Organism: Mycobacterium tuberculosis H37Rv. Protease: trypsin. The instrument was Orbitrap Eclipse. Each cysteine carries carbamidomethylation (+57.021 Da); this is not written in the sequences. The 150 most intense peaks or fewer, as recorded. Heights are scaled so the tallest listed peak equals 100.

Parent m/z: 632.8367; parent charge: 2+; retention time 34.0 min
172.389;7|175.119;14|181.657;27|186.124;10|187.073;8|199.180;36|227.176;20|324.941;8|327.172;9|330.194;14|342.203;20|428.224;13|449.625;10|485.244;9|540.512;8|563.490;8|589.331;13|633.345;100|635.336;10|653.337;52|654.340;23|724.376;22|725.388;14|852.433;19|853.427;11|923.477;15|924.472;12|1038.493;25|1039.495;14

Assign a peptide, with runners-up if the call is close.
LLDAGAAPAGHGSK
Confidence: very high, 99%

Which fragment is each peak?
428.224 y4; 485.244 y5 +G; 653.337 y7 +PA; 327.172 y7++; 724.376 y8 +A; 852.433 y10 +GA; 923.477 y11 +A; 1038.493 y12 +D; 227.176 b2 +LL; 342.203 b3 +D; 635.336 y7-H2O; 199.180 a2; 187.073 int(DA); 654.340 y7 isotope; 924.472 y11 isotope; 1039.495 y12 isotope

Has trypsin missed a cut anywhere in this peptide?
Zero missed sites.

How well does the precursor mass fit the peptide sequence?
The theoretical value, m/z 632.8359, yields a relative error of +1.3 ppm.